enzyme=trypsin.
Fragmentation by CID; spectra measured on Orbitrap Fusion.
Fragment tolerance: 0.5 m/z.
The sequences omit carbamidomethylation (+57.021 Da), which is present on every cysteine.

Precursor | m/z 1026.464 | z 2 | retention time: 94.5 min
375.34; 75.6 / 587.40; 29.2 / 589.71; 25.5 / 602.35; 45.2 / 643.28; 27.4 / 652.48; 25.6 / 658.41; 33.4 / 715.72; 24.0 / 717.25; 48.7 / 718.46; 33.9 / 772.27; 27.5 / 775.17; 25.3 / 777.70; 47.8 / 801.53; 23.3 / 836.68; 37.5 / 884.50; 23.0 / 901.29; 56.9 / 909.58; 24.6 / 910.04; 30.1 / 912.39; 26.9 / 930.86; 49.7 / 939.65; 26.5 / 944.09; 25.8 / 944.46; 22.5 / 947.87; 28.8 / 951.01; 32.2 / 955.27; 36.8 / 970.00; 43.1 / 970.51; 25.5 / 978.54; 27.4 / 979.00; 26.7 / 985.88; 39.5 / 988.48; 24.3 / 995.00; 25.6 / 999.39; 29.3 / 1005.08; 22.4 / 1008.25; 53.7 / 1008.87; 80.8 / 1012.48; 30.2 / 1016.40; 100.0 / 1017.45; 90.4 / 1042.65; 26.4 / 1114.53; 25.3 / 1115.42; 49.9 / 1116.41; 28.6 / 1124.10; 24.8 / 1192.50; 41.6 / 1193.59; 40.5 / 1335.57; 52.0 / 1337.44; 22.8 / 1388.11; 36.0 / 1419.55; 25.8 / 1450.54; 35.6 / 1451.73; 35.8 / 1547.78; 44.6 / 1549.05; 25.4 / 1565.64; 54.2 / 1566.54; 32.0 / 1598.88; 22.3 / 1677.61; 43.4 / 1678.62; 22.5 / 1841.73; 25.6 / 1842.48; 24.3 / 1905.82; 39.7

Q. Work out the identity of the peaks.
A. 375.34 is y3; 587.40 is y5; 658.41 is y6; 772.27 is y7; 901.29 is y8; 1016.40 is y9; 1115.42 is y10; 1335.57 is y12; 1450.54 is y13; 1565.64 is y14; 1841.73 is y16; 970.00 is y17 2+; 602.35 is b5; 717.25 is b6; 1677.61 is b15; 1905.82 is b17; 884.50 is y8-NH3; 999.39 is y9-NH3; 912.39 is y16-H2O 2+; 909.58 is a8; 1116.41 is y10 M+1; 1451.73 is y13 M+1; 1566.54 is y14 M+1

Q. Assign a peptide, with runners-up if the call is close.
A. LPYIDDGYVDENAPDPMK (prob. 99%)

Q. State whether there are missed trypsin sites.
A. No missed cleavages.

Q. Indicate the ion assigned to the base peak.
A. The peak at m/z 1016.40 is y9: the last 9 residues (DENAPDPMK), charge 1+.

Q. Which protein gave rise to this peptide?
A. Clathrin light chain (AB1Y20_007029, A0AB34J3E3), residues 148 to 165.

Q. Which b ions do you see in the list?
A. b5, b6, b15 and b17.